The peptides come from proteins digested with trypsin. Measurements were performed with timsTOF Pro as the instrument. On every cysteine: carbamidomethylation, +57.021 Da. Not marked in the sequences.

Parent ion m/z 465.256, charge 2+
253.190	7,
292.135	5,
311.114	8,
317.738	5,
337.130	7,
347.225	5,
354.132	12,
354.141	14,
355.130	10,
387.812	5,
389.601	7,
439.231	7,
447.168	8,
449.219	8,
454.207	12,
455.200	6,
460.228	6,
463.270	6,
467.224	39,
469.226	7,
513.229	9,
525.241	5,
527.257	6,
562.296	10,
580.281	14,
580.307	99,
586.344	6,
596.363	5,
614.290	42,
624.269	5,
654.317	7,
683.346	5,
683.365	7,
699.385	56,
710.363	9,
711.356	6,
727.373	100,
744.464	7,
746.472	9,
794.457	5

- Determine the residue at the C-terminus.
  Alanine, symbol A.

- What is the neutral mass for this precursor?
  Evaluating 2 × (m/z − 1.00728) gives 928.497 Da.

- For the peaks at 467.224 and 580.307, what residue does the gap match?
  The distance between the peaks is 113.083, which fits the residue mass of leucine or isoleucine (L/I), 113.084.

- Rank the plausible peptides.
  TDHILFIA
P(correct): 0.90

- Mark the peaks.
  354.141 [b3], 439.231 [a4], 449.219 [b4-H2O], 467.224 [b4], 562.296 [b5-H2O], 580.307 [b5], 699.385 [a6], 727.373 [b6]

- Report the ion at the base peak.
  Peak at m/z 727.373, assigned b6: the first 6 residues (TDHILF), charge 1+.